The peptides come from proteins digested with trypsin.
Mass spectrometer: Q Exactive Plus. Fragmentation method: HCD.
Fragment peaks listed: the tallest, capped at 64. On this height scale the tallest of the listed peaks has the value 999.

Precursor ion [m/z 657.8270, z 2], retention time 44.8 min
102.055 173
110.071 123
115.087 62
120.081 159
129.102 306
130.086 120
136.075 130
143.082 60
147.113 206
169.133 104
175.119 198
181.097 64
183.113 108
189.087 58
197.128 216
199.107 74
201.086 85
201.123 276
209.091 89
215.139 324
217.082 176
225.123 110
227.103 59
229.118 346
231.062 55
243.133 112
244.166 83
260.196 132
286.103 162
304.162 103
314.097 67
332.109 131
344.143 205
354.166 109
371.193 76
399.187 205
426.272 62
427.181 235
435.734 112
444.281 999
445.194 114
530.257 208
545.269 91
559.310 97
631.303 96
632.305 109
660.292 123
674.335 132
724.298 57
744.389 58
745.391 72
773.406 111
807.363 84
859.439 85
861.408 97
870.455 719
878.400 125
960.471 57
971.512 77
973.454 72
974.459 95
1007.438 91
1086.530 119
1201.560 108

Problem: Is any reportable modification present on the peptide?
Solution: None.

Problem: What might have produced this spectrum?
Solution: IDDTPVDDPSLK 0.99

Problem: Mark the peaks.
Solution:
  129.102 y1-H2O
  130.086 y1-NH3
  147.113 y1
  169.133 int(PV-CO)
  181.097 int(TP-H2O)
  189.087 int(DT-CO)
  197.128 int(PV)
  199.107 int(TP)
  201.123 a2
  217.082 int(DT)
  229.118 b2
  231.062 int(DD)
  260.196 y2
  314.097 int(DDT-H2O)
  332.109 int(DDT)
  344.143 b3
  426.272 y4-H2O
  427.181 b4-H2O
  435.734 y8++
  444.281 y4
  445.194 b4
  559.310 y5
  674.335 y6
  773.406 y7
  870.455 y8
  971.512 y9
  1086.530 y10
  1201.560 y11